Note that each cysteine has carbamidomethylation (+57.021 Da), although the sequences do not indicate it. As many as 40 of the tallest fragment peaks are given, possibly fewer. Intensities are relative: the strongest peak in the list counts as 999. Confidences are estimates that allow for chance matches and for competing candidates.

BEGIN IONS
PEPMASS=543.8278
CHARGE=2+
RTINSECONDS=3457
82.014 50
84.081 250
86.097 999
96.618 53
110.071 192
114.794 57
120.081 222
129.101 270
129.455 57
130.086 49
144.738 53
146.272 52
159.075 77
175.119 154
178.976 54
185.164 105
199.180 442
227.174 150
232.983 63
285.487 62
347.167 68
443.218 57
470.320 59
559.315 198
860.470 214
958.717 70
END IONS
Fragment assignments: y1 +R (175.119), y3 +GD (347.167), y5 +LV (559.315), y8 +STI (860.470), b2 +LL (227.174), a2 (199.180), immonium L/I (86.097)
Best match: LLSTILVGDR
ID confidence: probable
Molecular formula: C48H87N13O15; Calculated monoisotopic mass: 1085.6445 Da; Mass error: -3.1 ppm; Intensity explained: 55%; Bonds covered: 4 of 9; Species: Nitrospira moscoviensis; Precursor neutral mass: 1085.641 Da; Order not fixed by the main ion series: S3-I5, L6-V7, G8-D9

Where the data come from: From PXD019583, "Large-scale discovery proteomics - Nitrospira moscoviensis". Source organism: Nitrospira moscoviensis. Cleavage enzyme: trypsin. MS used: Q Exactive.